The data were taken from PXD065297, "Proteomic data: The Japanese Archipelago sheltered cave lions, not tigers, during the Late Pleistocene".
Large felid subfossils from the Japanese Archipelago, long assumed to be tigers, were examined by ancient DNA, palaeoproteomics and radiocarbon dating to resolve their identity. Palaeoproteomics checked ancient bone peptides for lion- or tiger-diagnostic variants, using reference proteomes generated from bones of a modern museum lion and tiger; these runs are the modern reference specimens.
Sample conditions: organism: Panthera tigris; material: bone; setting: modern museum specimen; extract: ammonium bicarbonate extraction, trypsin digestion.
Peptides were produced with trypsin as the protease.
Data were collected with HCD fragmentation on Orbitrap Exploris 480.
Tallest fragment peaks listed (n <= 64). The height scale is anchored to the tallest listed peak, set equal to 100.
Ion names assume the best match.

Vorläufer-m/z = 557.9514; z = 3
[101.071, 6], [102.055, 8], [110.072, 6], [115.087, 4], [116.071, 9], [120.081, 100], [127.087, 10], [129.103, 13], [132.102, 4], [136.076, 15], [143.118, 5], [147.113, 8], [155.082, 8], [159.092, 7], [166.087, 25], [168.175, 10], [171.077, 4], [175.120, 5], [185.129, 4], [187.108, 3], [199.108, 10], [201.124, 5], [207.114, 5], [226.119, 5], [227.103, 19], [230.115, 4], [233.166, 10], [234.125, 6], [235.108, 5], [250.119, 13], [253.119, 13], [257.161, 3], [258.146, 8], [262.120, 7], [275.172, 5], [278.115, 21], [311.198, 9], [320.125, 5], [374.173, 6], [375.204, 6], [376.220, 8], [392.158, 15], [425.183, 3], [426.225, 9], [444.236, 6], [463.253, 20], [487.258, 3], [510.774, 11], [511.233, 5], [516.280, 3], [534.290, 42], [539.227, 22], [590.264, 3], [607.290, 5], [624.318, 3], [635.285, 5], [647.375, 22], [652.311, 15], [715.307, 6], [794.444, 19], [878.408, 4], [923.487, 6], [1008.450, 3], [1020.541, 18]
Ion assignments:
y(1)	147.113
y(2)	275.172
y(3)	376.220
y(4)	463.253
y(5)	534.290
y(6)	647.375
y(7)	794.444
y(8)	923.487
y(9)	1020.541
y(9)²⁺	510.774
b(2)	278.115
b(3)	392.158
b(4)	539.227
b(5)	652.311
b(7)	878.408
y(1)-H2O	129.103
y(2)-H2O	257.161
y(2)-NH3	258.146
y(5)-H2O	516.280
b(5)-NH3	635.285
b(8)-NH3	1008.450
a(2)	250.119
a(4)	511.233
a(5)	624.318
LA internal	185.129
PE-CO internal	199.108
PE internal	227.103
TQ internal	230.115
NF-CO internal	234.125
NF internal	262.120
PEF internal	374.173
NFL internal	375.204
YNF internal	425.183
FLPE internal	487.258
imm. Q	101.071
imm. E	102.055
imm. F	120.081
imm. Y	136.076
What it could be:
1. NYNFLPEFLASTQK | 0.99
Mods: none
Elemental formula: C78H114N18O23
Calculated mass: 1670.8304 Da
Explained intensity: 73%
Cleavages seen: 12 of 13
Residues the ladder does not order: N1-Y2